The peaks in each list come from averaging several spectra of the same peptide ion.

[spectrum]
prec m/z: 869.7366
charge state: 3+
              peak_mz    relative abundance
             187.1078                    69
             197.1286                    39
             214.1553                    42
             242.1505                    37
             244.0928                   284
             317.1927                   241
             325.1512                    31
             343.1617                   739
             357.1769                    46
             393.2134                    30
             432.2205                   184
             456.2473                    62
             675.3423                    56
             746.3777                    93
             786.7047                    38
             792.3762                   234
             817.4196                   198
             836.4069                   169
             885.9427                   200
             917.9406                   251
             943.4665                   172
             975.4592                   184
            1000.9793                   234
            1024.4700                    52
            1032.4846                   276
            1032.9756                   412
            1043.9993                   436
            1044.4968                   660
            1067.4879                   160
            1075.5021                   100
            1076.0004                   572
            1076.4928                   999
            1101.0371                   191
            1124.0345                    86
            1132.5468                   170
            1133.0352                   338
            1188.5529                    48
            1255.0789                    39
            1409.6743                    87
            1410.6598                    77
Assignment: VDQLSN[Deamidated]DVN[Deamidated]AM[Oxidation]RSDVQAAKDDAAR
Est. probability: 0.90
Also possible: nothing close
PTMs: deamidation on N6, deamidation on N9 and oxidation on M11
Theoretical neutral mass: 2606.1878 Da
Intensity explained: 73%
Backbone bonds with an ion: 10 of 23
Marked peaks:
187.1078 a2
214.1553 internal QL-CO
242.1505 internal QL
244.0928 internal DQ
317.1927 y3
325.1512 b3-H2O
343.1617 b3
357.1769 internal DQL
432.2205 y4
456.2473 b4
675.3423 y6
746.3777 y7
817.4196 y8
885.9427 y17-CH4SO++
917.9406 y17++
943.4665 y18-CH4SO++
975.4592 y18++
1000.9793 y19-CH4SO++
1024.4700 y19-NH3++
1032.9756 y19++
1044.4968 y20-CH4SO++
1067.4879 y20-H2O++
1076.4928 y20++
1101.0371 y21-CH4SO++
1124.0345 y21-H2O++
1133.0352 y21++
1188.5529 y22-NH3++

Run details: The sample was prepared from Escherichia coli. Fragmented by HCD.